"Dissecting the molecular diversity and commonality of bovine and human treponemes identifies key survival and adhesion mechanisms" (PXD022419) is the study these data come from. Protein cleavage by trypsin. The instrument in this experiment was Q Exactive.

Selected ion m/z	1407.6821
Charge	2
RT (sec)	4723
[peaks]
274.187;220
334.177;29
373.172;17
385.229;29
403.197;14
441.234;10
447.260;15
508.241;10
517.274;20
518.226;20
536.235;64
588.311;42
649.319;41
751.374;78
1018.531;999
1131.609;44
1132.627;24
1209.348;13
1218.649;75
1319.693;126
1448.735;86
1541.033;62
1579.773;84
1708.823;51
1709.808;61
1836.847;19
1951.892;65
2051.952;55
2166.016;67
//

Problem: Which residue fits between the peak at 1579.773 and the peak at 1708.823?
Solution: The difference is 129.050, which corresponds to glutamate (E), residue mass 129.043.

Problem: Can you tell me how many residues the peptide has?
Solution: Residue count: 26.

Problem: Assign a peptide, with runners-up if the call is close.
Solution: DSIGYIITNEEMETSIPGLYAAGDVR (prob. 0.99)

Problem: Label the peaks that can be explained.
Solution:
  274.19 y2
  517.27 y5
  588.31 y6
  751.37 y7
  1018.53 y10
  1131.61 y11
  1218.65 y12
  1319.69 y13
  1448.74 y14
  1579.77 y15
  1708.82 y16
  1951.89 y18
  2166.02 y20
  373.17 b4
  536.24 b5
  649.32 b6
  518.23 b5-H2O
  508.24 a5
  334.18 int(IGY)
  447.26 int(IGYI)

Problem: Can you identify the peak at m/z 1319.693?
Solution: m/z 1319.693, ion y13, the last 13 residues (TSIPGLYAAGDVR), charge 1+.

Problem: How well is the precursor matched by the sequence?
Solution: The m/z should be 1407.6787 in theory, so the error is +2.4 ppm.